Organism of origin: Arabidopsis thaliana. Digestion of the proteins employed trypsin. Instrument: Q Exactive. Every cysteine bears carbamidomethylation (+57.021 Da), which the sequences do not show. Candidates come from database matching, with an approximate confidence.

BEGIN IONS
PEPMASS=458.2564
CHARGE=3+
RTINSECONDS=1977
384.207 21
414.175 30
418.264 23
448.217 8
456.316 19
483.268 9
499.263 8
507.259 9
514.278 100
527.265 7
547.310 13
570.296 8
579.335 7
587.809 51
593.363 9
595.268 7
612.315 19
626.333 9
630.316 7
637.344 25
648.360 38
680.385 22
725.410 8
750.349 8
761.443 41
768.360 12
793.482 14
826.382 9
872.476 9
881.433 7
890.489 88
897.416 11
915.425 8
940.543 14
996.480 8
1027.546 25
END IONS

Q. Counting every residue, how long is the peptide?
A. Its length is 12 residues.

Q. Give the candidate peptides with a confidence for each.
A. VVFHEITESAIK
Conf.: 0.99

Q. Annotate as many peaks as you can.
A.
414.175,internal-FHE
418.264,y4
483.268,b4
514.278,y9++
527.265,internal-FHEI
547.310,y5
587.809,y10++
612.315,b5
637.344,y11++
648.360,y6
725.410,b6
761.443,y7
872.476,y8-H2O
890.489,y8
1027.546,y9

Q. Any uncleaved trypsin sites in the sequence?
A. No missed cleavages.

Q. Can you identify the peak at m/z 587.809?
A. The peak at m/z 587.809 belongs to y10++, i.e. the last 10 residues (FHEITESAIK), charge 2+.

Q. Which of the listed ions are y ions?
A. y4, y5, y6, y7, y8, y9, y10 and y11.